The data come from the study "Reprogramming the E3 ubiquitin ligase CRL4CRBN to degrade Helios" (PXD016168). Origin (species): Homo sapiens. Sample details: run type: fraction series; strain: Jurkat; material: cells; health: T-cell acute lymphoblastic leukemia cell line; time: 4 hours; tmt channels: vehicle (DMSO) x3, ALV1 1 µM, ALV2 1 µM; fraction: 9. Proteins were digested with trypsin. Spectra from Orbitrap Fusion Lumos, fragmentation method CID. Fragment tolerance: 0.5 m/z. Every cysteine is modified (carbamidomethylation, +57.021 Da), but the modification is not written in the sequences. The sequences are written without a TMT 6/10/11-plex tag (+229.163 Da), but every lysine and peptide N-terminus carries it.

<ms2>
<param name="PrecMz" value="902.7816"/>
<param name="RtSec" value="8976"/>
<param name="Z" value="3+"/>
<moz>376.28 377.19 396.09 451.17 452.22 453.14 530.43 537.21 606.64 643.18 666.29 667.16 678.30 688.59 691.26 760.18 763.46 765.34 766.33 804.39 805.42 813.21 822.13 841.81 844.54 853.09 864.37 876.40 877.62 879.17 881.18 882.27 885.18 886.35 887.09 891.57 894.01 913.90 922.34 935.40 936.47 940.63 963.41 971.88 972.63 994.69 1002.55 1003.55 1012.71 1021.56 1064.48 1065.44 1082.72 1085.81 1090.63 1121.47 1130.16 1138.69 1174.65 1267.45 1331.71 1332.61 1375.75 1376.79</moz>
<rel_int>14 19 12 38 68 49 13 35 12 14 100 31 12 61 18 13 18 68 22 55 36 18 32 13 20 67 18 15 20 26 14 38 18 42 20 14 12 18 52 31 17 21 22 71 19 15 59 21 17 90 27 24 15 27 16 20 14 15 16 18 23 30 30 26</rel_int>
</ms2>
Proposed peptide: CSTLLVVGDNSPAVEAVVECN(+0.98)SR
P(correct): 90%
Calculated mass: 2705.3203 Da | Bond coverage: 12 of 22 | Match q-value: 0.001 | Order not fixed by the main ion series: C1-L4, G8-D9, N10-S11, P12-V14, N21-R23
Ions assigned: 377.19 -> y3; 537.21 -> y4; 666.29 -> y5; 667.16 -> y5 iso1; 688.59 -> b11 2+; 691.26 -> b4; 763.46 -> b13-H2O 2+; 765.34 -> y6; 766.33 -> y6 iso1; 804.39 -> b5; 805.42 -> b5 iso1; 822.13 -> b14 2+; 853.09 -> y16 2+; 864.37 -> y7; 877.62 -> b15-H2O 2+; 886.35 -> b15 2+; 922.34 -> b16 2+; 935.40 -> y8; 936.47 -> y8 iso1; 971.88 -> b17 2+; 1002.55 -> b7; 1003.55 -> b7 iso1; 1064.48 -> y9; 1085.81 -> b19 2+; 1174.65 -> b9; 1331.71 -> y12; 1375.75 -> b11; 1376.79 -> b11 iso1